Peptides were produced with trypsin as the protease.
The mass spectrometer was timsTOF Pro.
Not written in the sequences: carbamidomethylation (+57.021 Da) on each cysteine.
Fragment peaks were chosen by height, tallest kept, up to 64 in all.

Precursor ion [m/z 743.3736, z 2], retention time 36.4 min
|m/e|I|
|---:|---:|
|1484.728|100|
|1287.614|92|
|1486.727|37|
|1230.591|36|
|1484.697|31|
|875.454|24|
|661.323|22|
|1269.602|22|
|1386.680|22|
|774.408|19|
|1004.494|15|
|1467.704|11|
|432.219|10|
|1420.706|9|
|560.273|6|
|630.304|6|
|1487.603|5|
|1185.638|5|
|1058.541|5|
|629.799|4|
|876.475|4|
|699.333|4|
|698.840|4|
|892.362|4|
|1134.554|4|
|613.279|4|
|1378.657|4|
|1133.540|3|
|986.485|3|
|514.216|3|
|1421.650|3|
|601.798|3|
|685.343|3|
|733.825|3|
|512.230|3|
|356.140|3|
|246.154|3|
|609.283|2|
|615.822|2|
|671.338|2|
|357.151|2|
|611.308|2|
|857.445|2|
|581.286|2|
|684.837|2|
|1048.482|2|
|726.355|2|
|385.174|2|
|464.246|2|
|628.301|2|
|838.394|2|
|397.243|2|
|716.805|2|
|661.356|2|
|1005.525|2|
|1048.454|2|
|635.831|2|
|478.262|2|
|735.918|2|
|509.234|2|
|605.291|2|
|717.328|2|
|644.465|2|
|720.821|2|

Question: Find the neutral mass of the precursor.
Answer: First m/z − 1.00728, then × 2: 1484.733 Da.

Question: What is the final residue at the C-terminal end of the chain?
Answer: Arginine (R).

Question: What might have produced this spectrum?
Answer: VVGPEETLTQGEAR (probable)

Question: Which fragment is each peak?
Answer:
- 246.154: y2
- 432.219: y4
- 464.246: b5-18
- 560.273: y5
- 611.308: b6
- 661.323: y6
- 684.837: y13-18(2+)
- 685.343: y13-18(2+) isotope
- 774.408: y7
- 857.445: y8-18
- 875.454: y8
- 986.485: y9-18
- 1004.494: y9
- 1133.540: y10
- 1134.554: y10 isotope
- 1230.591: y11
- 1269.602: y12-18
- 1287.614: y12
- 1386.680: y13

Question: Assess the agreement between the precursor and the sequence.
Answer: theoretical_mz=743.3808; error=-9.7 ppm.

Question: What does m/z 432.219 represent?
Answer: What appears at m/z 432.219 is y4, namely the last 4 residues (GEAR), charge 1+.

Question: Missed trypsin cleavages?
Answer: No.